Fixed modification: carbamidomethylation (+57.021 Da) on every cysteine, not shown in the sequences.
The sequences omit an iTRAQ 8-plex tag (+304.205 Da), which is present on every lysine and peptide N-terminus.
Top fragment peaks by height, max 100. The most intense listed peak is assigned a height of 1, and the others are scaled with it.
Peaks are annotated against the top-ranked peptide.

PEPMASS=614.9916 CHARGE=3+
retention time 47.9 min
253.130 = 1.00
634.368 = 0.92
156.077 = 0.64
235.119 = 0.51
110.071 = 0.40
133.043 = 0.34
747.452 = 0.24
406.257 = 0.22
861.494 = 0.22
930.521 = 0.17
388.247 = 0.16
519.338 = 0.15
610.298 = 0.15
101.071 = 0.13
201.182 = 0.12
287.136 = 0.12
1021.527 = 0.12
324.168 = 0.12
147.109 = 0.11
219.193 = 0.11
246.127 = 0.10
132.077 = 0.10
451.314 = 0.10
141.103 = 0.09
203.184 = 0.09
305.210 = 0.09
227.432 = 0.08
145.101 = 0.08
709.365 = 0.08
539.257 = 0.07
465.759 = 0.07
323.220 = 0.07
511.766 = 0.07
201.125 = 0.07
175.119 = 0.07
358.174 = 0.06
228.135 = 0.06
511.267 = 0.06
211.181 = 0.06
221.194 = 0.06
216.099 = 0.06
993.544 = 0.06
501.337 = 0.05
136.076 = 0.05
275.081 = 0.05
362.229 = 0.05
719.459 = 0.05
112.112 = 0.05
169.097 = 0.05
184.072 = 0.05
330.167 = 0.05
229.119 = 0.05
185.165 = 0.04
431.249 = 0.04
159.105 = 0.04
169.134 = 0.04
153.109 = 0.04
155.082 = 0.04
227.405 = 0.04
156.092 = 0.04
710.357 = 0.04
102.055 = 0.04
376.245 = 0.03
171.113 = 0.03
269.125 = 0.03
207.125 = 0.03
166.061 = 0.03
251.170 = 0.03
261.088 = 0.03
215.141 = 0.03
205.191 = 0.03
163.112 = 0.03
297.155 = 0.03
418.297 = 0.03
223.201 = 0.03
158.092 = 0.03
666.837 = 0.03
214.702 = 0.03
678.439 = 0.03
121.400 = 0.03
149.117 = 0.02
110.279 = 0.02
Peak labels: {"y1": 156.077, "y2": 253.130, "y3": 324.168, "y5": 539.257, "y6": 610.298, "y7": 709.365, "b1": 406.257, "b2": 519.338, "b3": 634.368, "b4": 747.452, "b5": 861.494, "b6": 1021.527, "y2-H2O": 235.119, "y13-H2O++": 710.357, "b2-H2O": 501.337, "a4": 719.459, "int(AP-CO)": 141.103, "int(AP)": 169.097, "int(VA)": 171.113, "int(LD-CO)": 201.125, "int(SQ)": 216.099, "int(LN)": 228.135, "int(LD)": 229.119, "int(ASQ-H2O)": 269.125, "int(NC)": 275.081, "int(ASQ)": 287.136, "int(QAP)": 297.155, "int(ASQA)": 358.174, "Q immonium": 101.071, "H immonium": 110.071, "C(cam) immonium": 133.043, "tag ion": 305.210}
Call: TLDLNCLVASQAPH
Posterior probability: 0.99
Not ruled out: none
Theoretical neutral mass: 1841.9612 Da; Explained intensity: 69%; Backbone bonds with an ion: 12 of 13; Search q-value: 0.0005; Measured neutral mass: 1841.953 Da; Cleavage: one end was not made by the enzyme

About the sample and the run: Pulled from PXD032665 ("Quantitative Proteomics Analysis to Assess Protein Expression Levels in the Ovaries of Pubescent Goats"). Organism: Capra hircus. Sample conditions: strain: Anhui white goat; material: ovary; itraq mix: prepubertal and pubertal ovaries. Cleaved with trypsin. Spectra were acquired on Q Exactive HF.